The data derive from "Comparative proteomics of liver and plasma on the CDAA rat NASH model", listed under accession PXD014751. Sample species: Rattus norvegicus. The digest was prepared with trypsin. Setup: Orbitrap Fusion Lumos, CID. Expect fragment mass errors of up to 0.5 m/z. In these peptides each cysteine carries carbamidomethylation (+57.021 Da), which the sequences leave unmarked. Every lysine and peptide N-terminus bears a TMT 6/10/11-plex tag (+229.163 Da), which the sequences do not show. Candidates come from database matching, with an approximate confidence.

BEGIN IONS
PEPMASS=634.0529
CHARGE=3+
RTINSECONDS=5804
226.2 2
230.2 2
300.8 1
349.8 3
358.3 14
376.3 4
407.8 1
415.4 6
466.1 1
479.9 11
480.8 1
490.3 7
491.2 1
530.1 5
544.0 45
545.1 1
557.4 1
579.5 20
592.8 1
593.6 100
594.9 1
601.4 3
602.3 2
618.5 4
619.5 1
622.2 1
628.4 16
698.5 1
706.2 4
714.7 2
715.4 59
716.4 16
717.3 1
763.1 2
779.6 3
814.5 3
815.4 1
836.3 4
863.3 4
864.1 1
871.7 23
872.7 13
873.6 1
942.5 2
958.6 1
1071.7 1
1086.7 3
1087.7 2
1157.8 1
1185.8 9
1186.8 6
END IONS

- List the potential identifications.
  1) LKEEQVPQNK (99%)

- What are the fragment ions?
  593.6 [b6(2+)], 715.4 [y4], 544.0 [b5(2+)], 628.4 [parent-18(3+)], 716.4 [y4+i], 358.3 [y4(2+) or y1-18], 479.9 [b4(2+)], 1185.8 [b6], 490.3 [y2], 415.4 [b3(2+)], 1186.8 [b6+i], 706.2 [b8(2+)], 618.5 [y3], 376.3 [y1], 814.5 [y5], 779.6 [y9(2+)], 1086.7 [b5], 942.5 [y6], 763.1 [b9(2+)], 1087.7 [b5+i], 815.4 [y5+i], 619.5 [y3+i], 491.2 [y2+i]

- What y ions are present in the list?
  y1, y2, y3, y4, y5, y6 and y9.

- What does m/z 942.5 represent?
  The peak at m/z 942.5 is y6: the last 6 residues (QVPQNK), charge 1+.